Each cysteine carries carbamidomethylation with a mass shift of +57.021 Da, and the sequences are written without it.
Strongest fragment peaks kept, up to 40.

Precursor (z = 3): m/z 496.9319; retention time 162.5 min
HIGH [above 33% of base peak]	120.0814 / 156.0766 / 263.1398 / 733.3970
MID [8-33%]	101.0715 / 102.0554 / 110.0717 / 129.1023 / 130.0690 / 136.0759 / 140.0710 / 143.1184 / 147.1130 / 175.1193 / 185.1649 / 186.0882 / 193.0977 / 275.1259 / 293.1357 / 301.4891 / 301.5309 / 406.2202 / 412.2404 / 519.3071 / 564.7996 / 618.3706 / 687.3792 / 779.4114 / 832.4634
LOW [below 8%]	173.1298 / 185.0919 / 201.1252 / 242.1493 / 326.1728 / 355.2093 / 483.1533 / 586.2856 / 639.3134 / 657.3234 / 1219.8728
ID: ETLQNAVDVLLHH
Assignment confidence: high, 99%
Mods: none
Elemental formula: C65H105N19O21
Backbone bonds with an ion: 8 of 12
Source protein: Sacsin (SACS, A0A8V0XRW6)
Peptide ends: one end was not made by the enzyme
Residues the ladder does not order: E1-N5
Fragment assignments:
101.0715	Q immonium
102.0554	a1
110.0717	H immonium
156.0766	y1
275.1259	y2-18
293.1357	y2
326.1728	b3-18
406.2202	y3
519.3071	y4
564.7996	y10-17^2+
586.2856	b5
618.3706	y5
639.3134	b6-18
657.3234	b6
733.3970	y6
832.4634	y7

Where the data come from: The sample: organism: Gallus gallus; fraction: high-pH fraction 7. Proteins were proteolysed with trypsin. Measured on Q Exactive (HCD).